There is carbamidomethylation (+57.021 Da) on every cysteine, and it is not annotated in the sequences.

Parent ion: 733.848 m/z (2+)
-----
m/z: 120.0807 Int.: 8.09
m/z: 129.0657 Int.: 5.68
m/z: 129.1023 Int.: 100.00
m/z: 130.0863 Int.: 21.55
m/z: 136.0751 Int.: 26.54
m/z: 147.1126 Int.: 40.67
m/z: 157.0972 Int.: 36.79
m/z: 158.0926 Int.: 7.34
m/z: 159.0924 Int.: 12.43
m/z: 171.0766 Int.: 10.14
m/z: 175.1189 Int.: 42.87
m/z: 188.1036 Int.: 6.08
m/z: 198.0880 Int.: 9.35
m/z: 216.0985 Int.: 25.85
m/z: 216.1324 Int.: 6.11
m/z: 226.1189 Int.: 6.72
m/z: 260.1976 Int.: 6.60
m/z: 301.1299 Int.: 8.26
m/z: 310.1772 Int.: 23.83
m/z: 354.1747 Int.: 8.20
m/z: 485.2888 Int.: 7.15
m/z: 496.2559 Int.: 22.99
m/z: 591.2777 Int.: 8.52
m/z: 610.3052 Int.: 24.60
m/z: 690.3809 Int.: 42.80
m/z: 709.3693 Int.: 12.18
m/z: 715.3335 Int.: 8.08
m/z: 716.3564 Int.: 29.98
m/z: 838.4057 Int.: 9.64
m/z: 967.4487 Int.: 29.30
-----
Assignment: GVNTQEEVNWYK (99%)
Mods: none; Monoisotopic mass: 1465.6838 Da; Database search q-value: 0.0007; Neutral mass: 1465.681 Da
Marked peaks:
129.1023  a2
130.0863  y1-NH3
136.0751  immonium Y
147.1126  y1
157.0972  b2
159.0924  immonium W
188.1036  int NT-CO
198.0880  int NT-H2O
216.0985  int NT
301.1299  int NW
310.1772  y2
354.1747  b4-H2O
496.2559  y3
610.3052  y4
709.3693  y5
838.4057  y6
967.4487  y7

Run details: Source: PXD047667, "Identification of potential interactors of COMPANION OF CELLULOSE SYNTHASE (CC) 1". Organism(s): Arabidopsis thaliana. Conditions of this sample: material: seedlings; time: 10 days growth; medium: liquid half-strength Murashige and Skoog with 1% sucrose; extract: microsomal fraction, anti-GFP immunoprecipitation. Peptides were generated by digestion with trypsin. Acquisition details: instrument Q Exactive HF, fragmentation HCD.